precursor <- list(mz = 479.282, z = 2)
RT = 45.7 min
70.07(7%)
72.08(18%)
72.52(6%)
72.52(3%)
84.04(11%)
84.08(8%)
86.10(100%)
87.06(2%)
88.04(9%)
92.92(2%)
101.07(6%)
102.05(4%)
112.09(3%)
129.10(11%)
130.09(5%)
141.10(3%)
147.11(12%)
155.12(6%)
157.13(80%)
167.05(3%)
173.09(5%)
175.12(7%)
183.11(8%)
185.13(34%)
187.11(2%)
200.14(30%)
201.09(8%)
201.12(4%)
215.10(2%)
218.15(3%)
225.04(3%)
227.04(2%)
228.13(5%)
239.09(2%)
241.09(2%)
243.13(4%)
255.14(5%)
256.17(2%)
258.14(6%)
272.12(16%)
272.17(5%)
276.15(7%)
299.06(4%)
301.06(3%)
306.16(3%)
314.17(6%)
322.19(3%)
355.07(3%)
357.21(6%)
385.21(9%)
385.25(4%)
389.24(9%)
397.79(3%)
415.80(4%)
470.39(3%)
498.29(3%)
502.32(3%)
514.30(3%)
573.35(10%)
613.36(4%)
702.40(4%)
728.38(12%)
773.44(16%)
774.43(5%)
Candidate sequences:
1. ALAEALLEK | 99%
PTMs: none; Formula: C43H76N10O14; Matched intensity: 65%; Bond coverage: 7 of 8
Peaks accounted for:
m/z 147.11: y1 +K
m/z 276.15: y2 +E
m/z 389.24: y3 +L
m/z 502.32: y4 +L
m/z 573.35: y5 +A
m/z 702.40: y6 +E
m/z 773.44: y7 +A
m/z 185.13: b2 +AL
m/z 256.17: b3 +A
m/z 385.21: b4 +E
m/z 129.10: y1-H2O
m/z 130.09: y1-NH3
m/z 258.14: y2-H2O
m/z 157.13: a2
m/z 357.21: a4
m/z 173.09: AE-CO internal
m/z 201.09: AE internal
m/z 243.13: LE internal
m/z 272.12: AEA internal
m/z 314.17: LAE internal
m/z 84.04: imm. E-H2O
m/z 84.08: imm. K-NH3
m/z 86.10: imm. L/I
m/z 102.05: imm. E

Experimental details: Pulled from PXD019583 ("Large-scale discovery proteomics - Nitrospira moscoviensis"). Derived from Nitrospira moscoviensis. Sample details: run type: fraction series; strain: M-1; genome: NZ_CP011801.1; material: cells; medium: NOB mineral salts medium with nitrite; setting: membrane bioreactor, steady state; extract: soluble protein fraction, high pH reversed-phase fractionated; fraction: high pH fraction 2. The digest was prepared with trypsin. Spectrometer: Q Exactive.